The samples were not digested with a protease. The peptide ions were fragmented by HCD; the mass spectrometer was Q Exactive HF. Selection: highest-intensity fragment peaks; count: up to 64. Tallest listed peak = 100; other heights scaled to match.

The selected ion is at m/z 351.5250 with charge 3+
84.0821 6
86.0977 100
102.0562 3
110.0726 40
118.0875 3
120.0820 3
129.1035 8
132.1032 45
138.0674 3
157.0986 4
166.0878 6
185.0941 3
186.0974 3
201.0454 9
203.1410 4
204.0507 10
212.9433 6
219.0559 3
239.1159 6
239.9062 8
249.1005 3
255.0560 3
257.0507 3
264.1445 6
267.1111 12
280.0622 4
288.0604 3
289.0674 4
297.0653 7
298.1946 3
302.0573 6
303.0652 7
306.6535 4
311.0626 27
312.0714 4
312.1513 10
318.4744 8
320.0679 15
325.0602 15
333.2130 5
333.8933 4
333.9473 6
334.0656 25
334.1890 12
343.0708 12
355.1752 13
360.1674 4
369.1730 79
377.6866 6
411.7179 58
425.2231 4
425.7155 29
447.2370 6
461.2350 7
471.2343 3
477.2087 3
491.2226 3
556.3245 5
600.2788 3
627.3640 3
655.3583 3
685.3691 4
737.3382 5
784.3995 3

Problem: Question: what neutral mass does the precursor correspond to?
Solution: Applying (m/z − 1.00728) × 3 yields 1051.553 Da.

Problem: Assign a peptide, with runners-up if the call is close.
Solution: HEAERNIAL
Est. probability: 0.99

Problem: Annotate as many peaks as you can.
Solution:
* 86.0977 = immonium L/I
* 102.0562 = immonium E
* 110.0726 = immonium H
* 132.1032 = y1+
* 203.1410 = y2+
* 239.1159 = a2+
* 249.1005 = b2-H2O+
* 267.1111 = b2+
* 312.1513 = b5++
* 360.1674 = b6-H2O++
* 369.1730 = b6++
* 425.7155 = b7++
* 461.2350 = b8++
* 471.2343 = internal AERN
* 737.3382 = b6+

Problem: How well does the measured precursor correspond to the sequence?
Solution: Theory gives m/z 351.5210; the error is then +11.5 ppm.

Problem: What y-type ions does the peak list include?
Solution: y1 and y2.

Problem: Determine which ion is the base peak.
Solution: Ion: immonium L/I. m/z: 86.0977. Corresponds to the immonium ion of leucine or isoleucine.

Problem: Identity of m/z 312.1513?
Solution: The ion b5++ accounts for m/z 312.1513: the first 5 residues (HEAER), charge 2+.